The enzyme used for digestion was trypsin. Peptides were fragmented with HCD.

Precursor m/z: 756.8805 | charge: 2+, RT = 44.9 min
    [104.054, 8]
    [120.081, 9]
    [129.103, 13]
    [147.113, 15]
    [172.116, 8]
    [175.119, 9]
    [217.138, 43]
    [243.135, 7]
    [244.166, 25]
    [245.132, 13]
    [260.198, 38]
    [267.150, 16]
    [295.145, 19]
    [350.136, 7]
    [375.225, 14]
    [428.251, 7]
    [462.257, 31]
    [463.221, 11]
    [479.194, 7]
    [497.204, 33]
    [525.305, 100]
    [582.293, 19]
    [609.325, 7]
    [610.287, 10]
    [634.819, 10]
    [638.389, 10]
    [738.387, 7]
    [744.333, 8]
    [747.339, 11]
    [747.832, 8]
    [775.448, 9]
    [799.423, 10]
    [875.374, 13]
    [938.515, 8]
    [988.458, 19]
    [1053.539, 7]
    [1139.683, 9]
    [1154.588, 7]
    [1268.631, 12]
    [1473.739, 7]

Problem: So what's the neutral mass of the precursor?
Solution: That works out to 1511.746 Da: (m/z − 1.00728) × 2.

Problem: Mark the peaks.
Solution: 525.305 is y5 | 217.138 is a2 | 244.166 is y2 | 988.458 is b8 | 147.113 is y1 | 875.374 is b7 | 129.103 is y1-H2O | 245.132 is b2 | 1268.631 is y11 | 638.389 is y6 | 634.819 is y11^2 | 775.448 is y7 | 104.054 is M immonium | 938.515 is y8 | 1053.539 is y9 | 1154.588 is y10 | 428.251 is y4

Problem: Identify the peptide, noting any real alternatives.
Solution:
  MLNTN[Deamidated]YHLPPSPK | 0.99

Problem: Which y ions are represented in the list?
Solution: y1, y2, y4, y5, y6, y7, y8, y9, y10 and y11.

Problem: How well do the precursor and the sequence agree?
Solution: The theoretical value, m/z 756.8794, yields a relative error of +1.5 ppm.

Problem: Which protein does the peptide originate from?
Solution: ATP synthase F(0) complex subunit 8 (MT-ATP8, P03928), residues 28 to 40.

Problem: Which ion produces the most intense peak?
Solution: The signal at m/z 525.305 corresponds to y5, namely the last 5 residues (PPSPK), charge 1+.